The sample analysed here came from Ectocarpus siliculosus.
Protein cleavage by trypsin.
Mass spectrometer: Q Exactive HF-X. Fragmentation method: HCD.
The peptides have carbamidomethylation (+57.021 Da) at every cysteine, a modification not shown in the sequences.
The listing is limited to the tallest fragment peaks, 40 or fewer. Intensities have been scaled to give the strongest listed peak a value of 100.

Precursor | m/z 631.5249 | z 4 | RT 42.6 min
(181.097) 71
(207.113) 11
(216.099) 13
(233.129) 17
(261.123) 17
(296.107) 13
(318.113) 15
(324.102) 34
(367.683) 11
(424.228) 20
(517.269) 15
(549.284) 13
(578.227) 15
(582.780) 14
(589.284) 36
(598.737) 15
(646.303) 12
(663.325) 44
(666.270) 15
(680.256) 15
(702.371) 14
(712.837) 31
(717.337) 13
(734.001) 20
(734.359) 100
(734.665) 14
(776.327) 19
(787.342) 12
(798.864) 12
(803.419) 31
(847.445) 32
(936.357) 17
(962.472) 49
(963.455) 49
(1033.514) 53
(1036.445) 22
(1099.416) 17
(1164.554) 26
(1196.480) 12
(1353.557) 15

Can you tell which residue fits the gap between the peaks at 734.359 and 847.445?
Observed 113.086, residue mass 113.084, matched to leucine or isoleucine (L/I).

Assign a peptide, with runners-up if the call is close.
YCTNMEKGDPYMADIANNCKK, 0.99

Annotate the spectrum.
549.284,y4
663.325,y5
734.359,y6
367.683,y6^2+
847.445,y7
424.228,y7^2+
962.472,y8
1033.514,y9
1164.554,y10
582.780,y10^2+
712.837,y12^2+
798.864,y14^2+
734.001,y19^3+
787.342,y20^3+
324.102,b2
1099.416,b9
1196.480,b10
598.737,b10^2+
646.303,y5-NH3
717.337,y6-NH3
296.107,a2
216.099,int(TN)
233.129,int(PY-CO)
261.123,int(PY)
318.113,int(MAD)
578.227,int(PYMAD)

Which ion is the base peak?
m/z 734.359 is assigned as y6, that is, the last 6 residues (ANNCKK), charge 1+.